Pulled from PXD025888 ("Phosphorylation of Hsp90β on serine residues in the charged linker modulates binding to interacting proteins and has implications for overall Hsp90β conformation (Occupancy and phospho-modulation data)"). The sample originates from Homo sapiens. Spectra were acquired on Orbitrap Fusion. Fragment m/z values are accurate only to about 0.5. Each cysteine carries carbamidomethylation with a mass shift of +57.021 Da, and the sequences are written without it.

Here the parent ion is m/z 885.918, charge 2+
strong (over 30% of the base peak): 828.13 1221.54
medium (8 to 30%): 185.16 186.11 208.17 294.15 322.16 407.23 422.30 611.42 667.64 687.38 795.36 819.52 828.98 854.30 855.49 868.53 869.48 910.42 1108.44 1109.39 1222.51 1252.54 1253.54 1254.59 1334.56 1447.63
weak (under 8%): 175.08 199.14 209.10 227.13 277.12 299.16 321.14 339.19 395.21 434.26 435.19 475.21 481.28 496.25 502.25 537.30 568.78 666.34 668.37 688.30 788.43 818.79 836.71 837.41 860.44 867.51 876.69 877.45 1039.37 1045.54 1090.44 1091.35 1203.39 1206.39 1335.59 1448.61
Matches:
#1 QPLLLS(ph)EDEEDTK(+8)R(+10) (99%)
Matched intensity: 35%
Backbone bonds with an ion: 8 of 13
Residues whose order the peaks leave open: Q1-L3, E10-D11, T12-K13
Identified fragments:
185.16  y1
208.17  b2-H2O
322.16  b3-NH3
339.19  b3
422.30  y3
434.26  b4-H2O
435.19  b4-NH3
611.42  y10-H3PO4++
666.34  y5
795.36  y6
910.42  y7
1039.37  y8
1108.44  y9-H3PO4
1109.39  y9-H3PO4 isotope
1206.39  y9
1221.54  y10-H3PO4
1222.51  y10-H3PO4 isotope
1334.56  y11-H3PO4
1335.59  y11-H3PO4 isotope
1447.63  y12-H3PO4
1448.61  y12-H3PO4 isotope